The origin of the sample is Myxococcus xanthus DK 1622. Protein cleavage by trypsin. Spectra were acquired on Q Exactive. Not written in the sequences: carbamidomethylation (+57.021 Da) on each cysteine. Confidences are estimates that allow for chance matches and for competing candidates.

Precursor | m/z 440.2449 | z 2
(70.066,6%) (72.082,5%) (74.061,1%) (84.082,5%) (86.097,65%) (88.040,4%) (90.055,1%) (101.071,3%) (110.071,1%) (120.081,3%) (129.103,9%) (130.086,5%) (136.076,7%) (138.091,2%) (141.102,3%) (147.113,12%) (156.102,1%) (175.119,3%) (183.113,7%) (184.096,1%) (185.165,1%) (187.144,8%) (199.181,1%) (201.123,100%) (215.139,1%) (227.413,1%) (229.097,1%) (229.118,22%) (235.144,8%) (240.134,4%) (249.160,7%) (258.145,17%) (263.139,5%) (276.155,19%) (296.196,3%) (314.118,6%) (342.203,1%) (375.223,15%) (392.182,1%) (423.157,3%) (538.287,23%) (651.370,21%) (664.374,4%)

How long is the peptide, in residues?
7 residues in total.

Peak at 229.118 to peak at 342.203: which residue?
A residue mass of 113.084, that of leucine or isoleucine (L/I), matches the observed gap of 113.085.

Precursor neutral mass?
878.475 Da [(m/z − 1.00728) × 2].

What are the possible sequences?
DLIYVEK - 99%

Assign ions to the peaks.
imm. V (72.082), imm. K-NH3 (84.082), imm. L/I (86.097), a1+ (88.040), y1-H2O+ (129.103), y1-NH3+ (130.086), imm. Y (136.076), y1+ (147.113), a2+ (201.123), b2+ (229.118), internal YV-CO (235.144), y2-H2O+ (258.145), internal YV (263.139), y2+ (276.155), b3+ (342.203), y3+ (375.223), internal YVE (392.182), y4+ (538.287), y5+ (651.370)

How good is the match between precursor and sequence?
Calc. m/z 440.2447, error +0.4 ppm.

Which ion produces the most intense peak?
The peak at m/z 201.123 is a2+: the first 2 residues (DL), charge 1+, minus CO.

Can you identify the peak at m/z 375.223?
m/z 375.223 is identified as y3+, representing the last 3 residues (VEK), charge 1+.

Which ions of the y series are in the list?
y1, y2, y3, y4 and y5.